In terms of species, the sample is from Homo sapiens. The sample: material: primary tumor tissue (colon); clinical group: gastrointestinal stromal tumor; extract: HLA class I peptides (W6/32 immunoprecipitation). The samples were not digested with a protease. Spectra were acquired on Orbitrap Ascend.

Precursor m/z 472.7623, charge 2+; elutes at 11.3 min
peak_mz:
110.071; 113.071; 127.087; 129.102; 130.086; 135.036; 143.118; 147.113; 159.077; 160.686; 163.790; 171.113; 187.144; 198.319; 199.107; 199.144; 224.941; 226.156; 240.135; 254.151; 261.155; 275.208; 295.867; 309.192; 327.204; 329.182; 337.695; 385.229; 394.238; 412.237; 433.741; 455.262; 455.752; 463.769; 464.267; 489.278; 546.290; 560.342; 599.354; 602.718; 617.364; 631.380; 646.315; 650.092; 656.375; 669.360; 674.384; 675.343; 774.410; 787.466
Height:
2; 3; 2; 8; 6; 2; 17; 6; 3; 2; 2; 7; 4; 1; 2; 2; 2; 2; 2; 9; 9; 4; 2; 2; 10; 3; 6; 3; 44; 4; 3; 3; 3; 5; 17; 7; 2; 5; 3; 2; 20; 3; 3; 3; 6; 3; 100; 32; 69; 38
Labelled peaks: 147.113 -> y1 +K, 489.278 -> y4 +GRE, 675.343 -> y6 +GE, 774.410 -> y7 +V, 171.113 -> b2 +AV, 327.204 -> b4 +VG, 129.102 -> y1-H2O, 130.086 -> y1-NH3, 309.192 -> b4-H2O, 143.118 -> a2
Putative IDs:
1. AVVGEGREK: firm
Chemical formula: C39H69N13O14; Precursor error: +1.4 ppm; Bonds covered: 5 of 8; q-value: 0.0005; Protein match: WD repeat-containing protein 1 (WDR1, O75083); Protein positions: 118-126; Taxon: Homo sapiens; Residues the ladder does not order: A1-V2, G6-E8